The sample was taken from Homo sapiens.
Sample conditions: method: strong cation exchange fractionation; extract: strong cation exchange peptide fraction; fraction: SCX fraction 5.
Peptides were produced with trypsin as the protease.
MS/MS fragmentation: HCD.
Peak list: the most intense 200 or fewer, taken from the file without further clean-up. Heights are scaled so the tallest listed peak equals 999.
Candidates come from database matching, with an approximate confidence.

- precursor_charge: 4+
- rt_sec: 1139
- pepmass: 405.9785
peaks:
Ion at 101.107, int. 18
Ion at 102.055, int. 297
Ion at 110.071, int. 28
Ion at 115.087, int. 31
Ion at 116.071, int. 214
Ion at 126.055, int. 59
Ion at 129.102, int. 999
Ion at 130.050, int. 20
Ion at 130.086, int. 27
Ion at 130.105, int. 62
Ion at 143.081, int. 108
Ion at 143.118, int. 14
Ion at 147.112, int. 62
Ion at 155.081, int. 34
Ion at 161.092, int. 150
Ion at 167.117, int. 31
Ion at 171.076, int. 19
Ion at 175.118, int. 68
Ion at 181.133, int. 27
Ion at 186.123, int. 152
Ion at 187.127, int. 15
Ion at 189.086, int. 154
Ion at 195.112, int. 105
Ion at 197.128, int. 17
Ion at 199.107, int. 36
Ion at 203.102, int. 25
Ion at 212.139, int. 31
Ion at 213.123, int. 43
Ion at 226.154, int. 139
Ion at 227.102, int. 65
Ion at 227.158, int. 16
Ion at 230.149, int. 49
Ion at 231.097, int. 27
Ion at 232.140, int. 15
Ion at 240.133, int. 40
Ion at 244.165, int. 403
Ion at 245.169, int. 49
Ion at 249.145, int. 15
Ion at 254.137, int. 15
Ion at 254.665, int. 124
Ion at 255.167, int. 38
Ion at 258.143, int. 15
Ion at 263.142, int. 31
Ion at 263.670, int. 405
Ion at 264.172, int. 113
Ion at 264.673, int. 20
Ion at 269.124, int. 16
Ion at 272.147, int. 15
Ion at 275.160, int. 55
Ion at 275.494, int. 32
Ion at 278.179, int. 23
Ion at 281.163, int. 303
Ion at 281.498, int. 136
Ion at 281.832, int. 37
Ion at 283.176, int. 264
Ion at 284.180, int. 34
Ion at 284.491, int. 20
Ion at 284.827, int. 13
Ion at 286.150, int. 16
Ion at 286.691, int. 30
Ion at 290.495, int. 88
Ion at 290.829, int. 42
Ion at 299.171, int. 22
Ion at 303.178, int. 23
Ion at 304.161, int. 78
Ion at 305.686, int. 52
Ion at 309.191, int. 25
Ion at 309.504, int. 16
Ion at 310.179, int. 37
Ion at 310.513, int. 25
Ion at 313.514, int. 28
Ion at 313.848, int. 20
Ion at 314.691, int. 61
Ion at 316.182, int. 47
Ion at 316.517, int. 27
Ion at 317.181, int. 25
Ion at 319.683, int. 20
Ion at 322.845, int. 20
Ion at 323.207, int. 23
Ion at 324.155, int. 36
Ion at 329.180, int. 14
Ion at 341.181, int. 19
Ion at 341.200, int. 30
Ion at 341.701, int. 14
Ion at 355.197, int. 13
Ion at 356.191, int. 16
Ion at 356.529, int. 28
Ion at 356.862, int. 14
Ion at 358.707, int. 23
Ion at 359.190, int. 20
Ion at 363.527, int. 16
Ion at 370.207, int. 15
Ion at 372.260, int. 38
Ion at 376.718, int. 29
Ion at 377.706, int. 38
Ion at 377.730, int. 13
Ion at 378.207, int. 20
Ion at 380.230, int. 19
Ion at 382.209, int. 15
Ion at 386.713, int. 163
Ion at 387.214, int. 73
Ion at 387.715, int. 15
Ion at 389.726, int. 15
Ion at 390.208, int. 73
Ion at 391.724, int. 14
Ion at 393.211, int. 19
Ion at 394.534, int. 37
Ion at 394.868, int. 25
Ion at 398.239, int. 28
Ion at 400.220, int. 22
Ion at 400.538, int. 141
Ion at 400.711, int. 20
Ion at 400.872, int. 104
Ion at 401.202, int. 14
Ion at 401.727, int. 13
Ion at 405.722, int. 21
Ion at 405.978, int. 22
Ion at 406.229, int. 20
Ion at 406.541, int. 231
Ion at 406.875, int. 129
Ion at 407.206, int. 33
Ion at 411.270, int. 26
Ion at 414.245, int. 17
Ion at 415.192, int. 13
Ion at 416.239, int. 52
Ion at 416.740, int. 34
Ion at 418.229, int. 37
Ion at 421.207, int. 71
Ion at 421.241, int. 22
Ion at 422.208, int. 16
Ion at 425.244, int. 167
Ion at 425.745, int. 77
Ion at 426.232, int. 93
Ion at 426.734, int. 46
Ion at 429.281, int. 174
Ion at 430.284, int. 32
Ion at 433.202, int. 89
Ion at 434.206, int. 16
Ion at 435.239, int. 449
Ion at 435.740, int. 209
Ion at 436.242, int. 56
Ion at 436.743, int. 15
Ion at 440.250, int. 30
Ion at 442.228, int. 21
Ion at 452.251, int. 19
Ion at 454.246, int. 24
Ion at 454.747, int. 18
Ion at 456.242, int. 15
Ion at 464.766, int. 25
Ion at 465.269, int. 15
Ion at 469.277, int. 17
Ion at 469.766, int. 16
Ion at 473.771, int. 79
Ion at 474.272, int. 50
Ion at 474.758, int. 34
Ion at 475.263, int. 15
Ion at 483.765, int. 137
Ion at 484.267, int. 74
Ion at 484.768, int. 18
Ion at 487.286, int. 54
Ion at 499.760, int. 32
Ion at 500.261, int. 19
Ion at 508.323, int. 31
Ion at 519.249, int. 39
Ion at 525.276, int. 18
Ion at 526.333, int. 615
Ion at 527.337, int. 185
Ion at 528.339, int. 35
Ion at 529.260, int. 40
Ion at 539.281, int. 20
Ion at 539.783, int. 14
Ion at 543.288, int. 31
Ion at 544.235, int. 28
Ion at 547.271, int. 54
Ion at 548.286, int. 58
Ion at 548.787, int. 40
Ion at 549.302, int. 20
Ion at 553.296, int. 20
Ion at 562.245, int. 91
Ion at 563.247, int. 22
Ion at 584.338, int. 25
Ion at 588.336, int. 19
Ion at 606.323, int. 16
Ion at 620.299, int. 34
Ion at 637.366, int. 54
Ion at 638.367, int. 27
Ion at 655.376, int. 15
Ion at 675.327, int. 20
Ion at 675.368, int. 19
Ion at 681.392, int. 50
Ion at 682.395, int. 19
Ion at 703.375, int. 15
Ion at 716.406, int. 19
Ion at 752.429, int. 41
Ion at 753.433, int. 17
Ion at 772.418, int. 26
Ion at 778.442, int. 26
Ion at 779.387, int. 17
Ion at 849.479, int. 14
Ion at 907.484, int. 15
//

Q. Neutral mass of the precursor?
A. A neutral mass of 1619.885 Da follows from (m/z − 1.00728) × 4.

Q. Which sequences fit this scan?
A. STKTEKPPPEPGKPK [0.99]

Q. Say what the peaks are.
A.
Imm-K: 101.107
Imm-E: 102.055
y1-H2O: 129.102
y1-NH3: 130.086
y1-H2O isotope: 130.105
y1: 147.112
int PG: 155.081
a2: 161.092
int PP-CO: 167.117
b2-H2O: 171.076
int GK: 186.123
int GK isotope: 187.127
b2: 189.086
int PP: 195.112
int PE-CO: 199.107
int TE-CO: 203.102
int TK-H2O: 212.139
y2-H2O: 226.154
int PE: 227.102
y2-H2O isotope: 227.158
int TK: 230.149
int TE: 231.097
y2: 244.165
y2 isotope: 245.169
b7+++: 258.143
y5++: 263.670
y5++ isotope: 264.172
y5++ 2nd isotope: 264.673
int PGK: 283.176
int PGK isotope: 284.180
b8+++: 290.495
b8+++ isotope: 290.829
b3-H2O: 299.171
y9+++: 316.182
y9+++ isotope: 316.517
b3: 317.181
b9+++: 322.845
int KPP: 323.207
int PPE: 324.155
b6-H2O++: 329.180
int KTE-H2O: 341.181
int EKP: 355.197
int KTE: 359.190
y3: 372.260
y7++: 376.718
b7-H2O++: 377.706
b7-H2O++ isotope: 378.207
int PGKP: 380.230
b7++: 386.713
b7++ isotope: 387.214
b7++ 2nd isotope: 387.715
b4-H2O: 400.220
prec++++: 405.978
prec++++ isotope: 406.229
y4-H2O: 411.270
y8-H2O++: 416.239
y8-H2O++ isotope: 416.740
b4: 418.229
int PPPE: 421.207
int PPPE isotope: 422.208
y8++: 425.244
y8++ isotope: 425.745
b8-H2O++: 426.232
b8-H2O++ isotope: 426.734
y4: 429.281
y4 isotope: 430.284
b8++: 435.239
b8++ isotope: 435.740
b8++ 2nd isotope: 436.242
b8++ 3rd isotope: 436.743
int EKPP: 452.251
int TEKP: 456.242
y9-H2O++: 464.766
y9-H2O++ isotope: 465.269
y9++: 473.771
y9++ isotope: 474.272
b9-H2O++: 474.758
b9-H2O++ isotope: 475.263
b9++: 483.765
b9++ isotope: 484.267
b9++ 2nd isotope: 484.768
int KTEK: 487.286
y5: 526.333
y5 isotope: 527.337
y5 2nd isotope: 528.339
b5-H2O: 529.260
b10-H2O++: 539.281
b10-H2O++ isotope: 539.783
b5: 547.271
b10++: 548.286
b10++ isotope: 548.787
int PPEPGK: 606.323
y6-H2O: 637.366
y6-H2O isotope: 638.367
y6: 655.376
b6: 675.368
y7: 752.429
y7 isotope: 753.433
b7: 772.418
y8: 849.479

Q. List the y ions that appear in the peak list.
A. y1, y2, y3, y4, y5, y6, y7, y8 and y9.

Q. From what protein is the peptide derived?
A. Histone-lysine N-methyltransferase NSD2 (NSD2, O96028), residues 1335 to 1349.